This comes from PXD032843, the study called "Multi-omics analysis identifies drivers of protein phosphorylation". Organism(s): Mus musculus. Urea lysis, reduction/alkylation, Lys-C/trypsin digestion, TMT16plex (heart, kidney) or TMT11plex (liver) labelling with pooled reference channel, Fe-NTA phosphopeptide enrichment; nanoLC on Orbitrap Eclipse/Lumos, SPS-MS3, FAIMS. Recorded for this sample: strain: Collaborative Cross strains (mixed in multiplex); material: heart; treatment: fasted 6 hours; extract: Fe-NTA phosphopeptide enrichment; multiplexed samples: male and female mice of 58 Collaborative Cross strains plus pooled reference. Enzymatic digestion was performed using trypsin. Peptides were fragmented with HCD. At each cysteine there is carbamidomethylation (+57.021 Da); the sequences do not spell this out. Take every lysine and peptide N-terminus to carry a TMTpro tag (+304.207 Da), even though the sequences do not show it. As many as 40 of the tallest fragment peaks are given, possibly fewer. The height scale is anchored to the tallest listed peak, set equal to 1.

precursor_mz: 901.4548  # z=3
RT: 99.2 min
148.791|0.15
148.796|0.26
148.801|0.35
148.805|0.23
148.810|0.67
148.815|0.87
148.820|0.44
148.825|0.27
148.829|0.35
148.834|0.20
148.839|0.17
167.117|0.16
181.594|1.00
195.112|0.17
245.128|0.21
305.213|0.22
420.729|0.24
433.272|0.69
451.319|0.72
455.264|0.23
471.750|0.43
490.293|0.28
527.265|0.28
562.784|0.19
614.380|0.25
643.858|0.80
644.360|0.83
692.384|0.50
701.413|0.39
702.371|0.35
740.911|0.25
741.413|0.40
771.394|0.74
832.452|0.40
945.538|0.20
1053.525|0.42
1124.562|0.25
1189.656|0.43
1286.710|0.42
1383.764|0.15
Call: QGPDS(ph)PGQAPPPPFLMSYK
Estimated confidence: almost certain, 99%
Mods: phosphorylation on S5
Formula: C108[13C]14H187N24[15N]4O36PS
Precursor mass error: -1.7 ppm
Share of listed intensity explained: 61%
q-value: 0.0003
Organism: Mus musculus
What each peak is:
* 167.117 = internal PP-CO
* 195.112 = internal PP
* 245.128 = internal PF
* 305.213 = intact tag
* 433.272 = b1
* 451.319 = y1
* 455.264 = internal PPFL
* 490.293 = b2
* 614.380 = y2
* 643.858 = y8++
* 644.360 = y8++ iso1
* 692.384 = y9++
* 701.413 = y3
* 702.371 = b4
* 740.911 = y10++
* 741.413 = y10++ iso1
* 771.394 = b5-H3PO4
* 832.452 = y4
* 945.538 = y5
* 1053.525 = b8-H3PO4
* 1124.562 = b9-H3PO4
* 1189.656 = y7
* 1286.710 = y8
* 1383.764 = y9